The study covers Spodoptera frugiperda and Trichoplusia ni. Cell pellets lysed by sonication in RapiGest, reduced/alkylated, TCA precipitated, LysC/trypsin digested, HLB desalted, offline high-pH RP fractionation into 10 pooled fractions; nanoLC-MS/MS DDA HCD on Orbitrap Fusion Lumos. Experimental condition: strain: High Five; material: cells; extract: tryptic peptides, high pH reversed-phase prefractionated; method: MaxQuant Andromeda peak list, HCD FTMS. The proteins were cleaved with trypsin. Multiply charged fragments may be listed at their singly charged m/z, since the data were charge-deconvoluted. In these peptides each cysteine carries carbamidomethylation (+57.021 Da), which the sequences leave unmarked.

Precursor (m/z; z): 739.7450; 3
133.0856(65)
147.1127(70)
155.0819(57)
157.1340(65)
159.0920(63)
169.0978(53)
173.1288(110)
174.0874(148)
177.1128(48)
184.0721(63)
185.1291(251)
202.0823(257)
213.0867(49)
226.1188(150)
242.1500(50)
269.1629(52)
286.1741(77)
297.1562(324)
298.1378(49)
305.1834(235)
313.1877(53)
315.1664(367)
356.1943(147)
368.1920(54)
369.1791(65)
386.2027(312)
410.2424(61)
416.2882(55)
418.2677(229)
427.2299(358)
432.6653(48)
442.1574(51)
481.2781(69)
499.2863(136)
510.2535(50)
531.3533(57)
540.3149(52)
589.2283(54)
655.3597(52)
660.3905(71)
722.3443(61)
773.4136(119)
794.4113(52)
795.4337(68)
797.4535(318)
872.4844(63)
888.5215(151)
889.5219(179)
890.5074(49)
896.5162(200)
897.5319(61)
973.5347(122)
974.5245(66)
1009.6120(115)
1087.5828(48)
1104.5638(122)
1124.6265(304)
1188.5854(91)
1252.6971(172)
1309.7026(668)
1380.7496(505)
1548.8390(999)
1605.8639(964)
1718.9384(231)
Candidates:
1) NSIALLGPAAGQDIVHEIIGTK (99%)
Monoisotopic mass: 2216.2165 Da; Mass error: -1.5 ppm; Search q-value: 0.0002; Measured neutral mass: 2216.213 Da
Ion assignments: 147.1127: y1, 305.1834: y3, 418.2677: y4, 531.3533: y5, 660.3905: y6, 797.4535: y7, 896.5162: y8, 1009.6120: y9, 1124.6265: y10, 1252.6971: y11, 1309.7026: y12, 655.3597: y12++, 1380.7496: y13, 1548.8390: y15, 1605.8639: y16, 1718.9384: y17, 202.0823: b2, 315.1664: b3, 386.2027: b4, 499.2863: b5, 184.0721: b2-H2O, 297.1562: b3-H2O, 298.1378: b3-NH3, 368.1920: b4-H2O, 369.1791: b4-NH3, 481.2781: b5-H2O, 890.5074: b10-H2O, 174.0874: a2, 155.0819: internal GP, 157.1340: internal IA-CO, 169.0978: internal PA, 185.1291: internal IA, 226.1188: internal GPA